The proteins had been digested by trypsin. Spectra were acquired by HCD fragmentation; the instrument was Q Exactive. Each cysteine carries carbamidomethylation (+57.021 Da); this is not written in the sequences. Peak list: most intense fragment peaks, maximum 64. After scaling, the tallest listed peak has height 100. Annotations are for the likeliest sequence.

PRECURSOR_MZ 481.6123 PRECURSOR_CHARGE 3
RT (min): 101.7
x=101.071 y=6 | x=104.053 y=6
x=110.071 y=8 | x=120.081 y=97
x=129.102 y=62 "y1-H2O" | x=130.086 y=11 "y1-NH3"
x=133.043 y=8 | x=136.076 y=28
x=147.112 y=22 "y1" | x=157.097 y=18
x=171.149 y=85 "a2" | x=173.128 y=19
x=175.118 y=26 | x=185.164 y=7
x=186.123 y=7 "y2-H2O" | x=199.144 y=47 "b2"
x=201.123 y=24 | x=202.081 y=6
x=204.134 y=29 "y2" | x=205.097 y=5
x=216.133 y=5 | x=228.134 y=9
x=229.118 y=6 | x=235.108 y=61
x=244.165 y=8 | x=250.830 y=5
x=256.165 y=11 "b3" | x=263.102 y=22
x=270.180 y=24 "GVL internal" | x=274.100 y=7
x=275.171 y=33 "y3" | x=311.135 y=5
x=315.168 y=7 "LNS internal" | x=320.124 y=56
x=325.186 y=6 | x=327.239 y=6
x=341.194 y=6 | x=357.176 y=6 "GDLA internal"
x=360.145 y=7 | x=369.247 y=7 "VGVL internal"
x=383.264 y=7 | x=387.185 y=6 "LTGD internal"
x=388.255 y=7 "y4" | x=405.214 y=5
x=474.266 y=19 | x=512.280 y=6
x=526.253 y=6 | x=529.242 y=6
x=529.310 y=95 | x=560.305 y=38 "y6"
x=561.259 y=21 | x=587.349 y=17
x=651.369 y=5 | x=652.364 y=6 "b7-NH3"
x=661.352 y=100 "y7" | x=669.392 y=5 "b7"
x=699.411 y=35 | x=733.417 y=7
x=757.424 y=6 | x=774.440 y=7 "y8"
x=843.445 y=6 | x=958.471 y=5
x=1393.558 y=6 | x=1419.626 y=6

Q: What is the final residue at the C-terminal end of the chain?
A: Lysine (K)

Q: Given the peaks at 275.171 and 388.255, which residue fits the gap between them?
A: The gap amounts to 113.084; the matching residue is leucine or isoleucine (L/I) at residue mass 113.084.

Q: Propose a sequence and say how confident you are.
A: {"VVGVLNSLTGDLAGK": "firm, 99%"}